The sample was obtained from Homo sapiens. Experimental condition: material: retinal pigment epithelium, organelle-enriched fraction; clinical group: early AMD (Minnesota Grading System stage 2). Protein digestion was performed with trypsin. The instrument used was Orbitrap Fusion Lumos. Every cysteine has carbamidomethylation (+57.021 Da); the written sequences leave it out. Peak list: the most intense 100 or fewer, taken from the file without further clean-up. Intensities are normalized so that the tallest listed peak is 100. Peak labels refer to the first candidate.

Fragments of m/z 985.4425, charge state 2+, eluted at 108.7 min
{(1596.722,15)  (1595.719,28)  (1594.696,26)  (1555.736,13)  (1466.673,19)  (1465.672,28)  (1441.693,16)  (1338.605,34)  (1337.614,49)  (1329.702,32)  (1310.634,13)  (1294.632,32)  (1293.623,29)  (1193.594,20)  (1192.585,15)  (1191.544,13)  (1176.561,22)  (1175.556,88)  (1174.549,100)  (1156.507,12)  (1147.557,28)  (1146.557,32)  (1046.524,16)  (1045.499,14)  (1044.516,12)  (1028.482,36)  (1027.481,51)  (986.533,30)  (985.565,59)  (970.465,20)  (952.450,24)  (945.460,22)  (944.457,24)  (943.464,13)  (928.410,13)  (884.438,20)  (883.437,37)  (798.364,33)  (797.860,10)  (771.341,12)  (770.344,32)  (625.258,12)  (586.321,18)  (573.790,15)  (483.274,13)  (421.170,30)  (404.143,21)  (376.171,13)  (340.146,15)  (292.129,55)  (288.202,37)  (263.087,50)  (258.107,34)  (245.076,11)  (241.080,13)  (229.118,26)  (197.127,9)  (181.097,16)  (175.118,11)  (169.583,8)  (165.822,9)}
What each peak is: y2 +DE (263.087), y3 +I (376.171), b4 (483.274), b7 +GDD (770.344), b8 +L (883.437), b9 +S (970.465), b10 +G (1027.481), b11 +F (1174.549), b12 +Y (1337.614), b13 +Q (1465.672), b14²⁺ +E (797.860), y2-H2O (245.076), b9-H2O (952.450), a11 (1146.557), internal SGF (292.129), internal YQE (421.170), b7 M+1 (771.341), b8 M+1 (884.438), b10 M+1 (1028.482), a11 M+1 (1147.557), b11 M+1 (1175.556), b11 M+2 (1176.561), b13 M+1 (1466.673)
What it could be:
- VFVHGDDLSGFYQEIDE (99%)
Mods: none
Molecular formula: C89H124N20O31
Error: -1.9 ppm
Cleavages seen: 10 of 16
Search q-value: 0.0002
Source protein: Retinaldehyde-binding protein 1 (RLBP1, P12271)
Location: 266-282